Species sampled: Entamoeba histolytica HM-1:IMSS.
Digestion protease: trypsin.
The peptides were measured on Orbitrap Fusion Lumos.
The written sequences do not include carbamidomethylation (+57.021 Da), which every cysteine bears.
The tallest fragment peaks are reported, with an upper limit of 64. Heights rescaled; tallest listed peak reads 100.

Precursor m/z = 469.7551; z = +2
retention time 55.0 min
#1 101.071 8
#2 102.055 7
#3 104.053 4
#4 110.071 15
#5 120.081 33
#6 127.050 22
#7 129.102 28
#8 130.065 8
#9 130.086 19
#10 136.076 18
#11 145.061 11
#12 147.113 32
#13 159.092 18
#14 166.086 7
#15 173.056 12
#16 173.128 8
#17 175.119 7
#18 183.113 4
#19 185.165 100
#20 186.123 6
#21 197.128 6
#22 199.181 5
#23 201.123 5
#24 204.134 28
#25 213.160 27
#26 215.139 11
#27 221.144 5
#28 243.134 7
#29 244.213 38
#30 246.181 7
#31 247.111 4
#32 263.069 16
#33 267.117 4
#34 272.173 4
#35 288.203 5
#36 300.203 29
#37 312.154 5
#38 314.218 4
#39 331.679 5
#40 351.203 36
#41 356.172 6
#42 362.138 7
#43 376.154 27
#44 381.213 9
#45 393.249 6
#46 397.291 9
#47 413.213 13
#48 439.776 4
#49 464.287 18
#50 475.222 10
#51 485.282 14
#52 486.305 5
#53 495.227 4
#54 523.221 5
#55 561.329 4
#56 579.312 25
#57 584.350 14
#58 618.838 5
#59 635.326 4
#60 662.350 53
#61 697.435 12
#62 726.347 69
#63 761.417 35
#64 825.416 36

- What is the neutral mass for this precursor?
  It is 937.496 Da, since (m/z − 1.00728) × 2 gives that value.

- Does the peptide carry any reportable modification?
  Yes, it has oxidation on M3.

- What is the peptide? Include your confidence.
  1. IVM[Oxidation]DLFGK - very strong, 99%

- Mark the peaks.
  m/z 185.165: a2
m/z 726.347: y6
m/z 662.350: y6-CH4SO
m/z 351.203: y3
m/z 825.416: y7
m/z 761.417: y7-CH4SO
m/z 120.081: imm. F
m/z 147.113: y1
m/z 204.134: y2
m/z 129.102: y1-H2O
m/z 376.154: internal-M[Oxidation]DL
m/z 213.160: b2
m/z 579.312: y5
m/z 130.086: y1-NH3
m/z 464.287: y4
m/z 263.069: internal-M[Oxidation]D
m/z 413.213: y7^2+
m/z 475.222: b4
m/z 381.213: y7-CH4SO^2+
m/z 362.138: internal-VM[Oxidation]D
m/z 186.123: y2-H2O
m/z 523.221: internal-M[Oxidation]DLF
m/z 247.111: internal-VM[Oxidation]
m/z 104.053: imm. M

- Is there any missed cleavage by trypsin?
  Missed cleavages: none.

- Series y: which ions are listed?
  y1, y2, y3, y4, y5, y6 and y7.